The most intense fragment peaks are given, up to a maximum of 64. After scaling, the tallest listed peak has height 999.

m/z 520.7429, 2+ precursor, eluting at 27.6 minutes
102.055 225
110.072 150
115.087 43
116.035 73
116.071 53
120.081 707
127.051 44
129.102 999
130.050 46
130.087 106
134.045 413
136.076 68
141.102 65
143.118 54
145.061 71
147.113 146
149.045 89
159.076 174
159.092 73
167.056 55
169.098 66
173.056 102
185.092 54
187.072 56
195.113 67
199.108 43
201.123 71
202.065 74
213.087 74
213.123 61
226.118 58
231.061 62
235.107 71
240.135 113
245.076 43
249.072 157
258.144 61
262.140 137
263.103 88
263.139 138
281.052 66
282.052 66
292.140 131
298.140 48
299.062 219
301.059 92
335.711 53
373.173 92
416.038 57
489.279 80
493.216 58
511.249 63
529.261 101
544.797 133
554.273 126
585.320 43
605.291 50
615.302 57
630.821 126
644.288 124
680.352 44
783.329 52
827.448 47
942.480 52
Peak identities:
y2 +PF 263.139
y5 +PGH 554.273
b2 +TG 159.076
b3 +V 258.144
b4 +D 373.173
b3-H2O 240.135
PGH internal 292.140
Imm-H 110.072
Imm-F 120.081
Peptide: TGVDNPGHPF
Posterior probability: 98%
Modifications: none; Formula: C46H65N13O15; Monoisotopic mass: 1039.4723 Da; Intensity explained: 23%; Cleavages seen: 5 of 9; Measured neutral mass: 1039.471 Da; Residues the ladder does not order: T1-G2, P6-H8, P9-F10

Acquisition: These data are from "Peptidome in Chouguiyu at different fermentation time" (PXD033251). The sample was taken from Siniperca chuatsi. Sample details: material: fermented fish (Chouguiyu); treatment: spontaneous fermentation; time: 8 days fermentation; extract: peptide extract (0.01 M HCl, ethanol deproteinised). No protease step here; the peptides were measured undigested. MS2 spectra: HCD, acquired on Q Exactive HF.